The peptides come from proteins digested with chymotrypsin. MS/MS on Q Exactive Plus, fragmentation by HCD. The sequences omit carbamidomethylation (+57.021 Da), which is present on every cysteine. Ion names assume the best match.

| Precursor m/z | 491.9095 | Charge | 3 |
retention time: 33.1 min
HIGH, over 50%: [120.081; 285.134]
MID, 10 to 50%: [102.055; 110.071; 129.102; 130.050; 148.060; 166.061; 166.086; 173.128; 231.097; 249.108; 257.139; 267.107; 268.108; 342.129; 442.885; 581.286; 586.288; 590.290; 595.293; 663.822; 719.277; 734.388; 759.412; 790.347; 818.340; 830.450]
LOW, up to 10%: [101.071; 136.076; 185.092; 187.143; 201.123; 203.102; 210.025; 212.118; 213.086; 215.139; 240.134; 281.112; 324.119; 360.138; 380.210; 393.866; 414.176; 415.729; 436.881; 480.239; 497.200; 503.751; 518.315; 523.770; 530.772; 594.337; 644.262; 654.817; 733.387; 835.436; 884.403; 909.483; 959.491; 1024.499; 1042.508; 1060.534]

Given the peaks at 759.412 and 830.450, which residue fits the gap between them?
The gap is 71.038, which matches alanine (A), residue mass 71.037.

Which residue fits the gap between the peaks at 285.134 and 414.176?
A difference of 129.042 is observed; it matches glutamate (E), residue mass 129.043.

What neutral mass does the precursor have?
Computed: 1472.707 Da. Method: (m/z − 1.00728) × 3.

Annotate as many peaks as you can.
imm. E 102.055 | imm. H 110.071 | imm. F 120.081 | y1 166.086 | internal-ET-28 203.102 | internal-ET-18 213.086 | internal-ET 231.097 | b4-18^2 249.108 | a2 257.139 | internal-HE 267.107 | y2 281.112 | b2 285.134 | internal-ETE-18 342.129 | internal-ETE 360.138 | y6^2 380.210 | b3 414.176 | y7^2 415.729 | y11^3 442.885 | internal-HETE 497.200 | y9^2 530.772 | y10-18^2 586.288 | internal-PRPKD 594.337 | y10^2 595.293 | b5 644.262 | b11^2 654.817 | y11^2 663.822 | y6 759.412 | y7 830.450 | y8 959.491 | y9 1060.534

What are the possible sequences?
FHETEAPRPKDF
Reliability: high
Other candidates: none found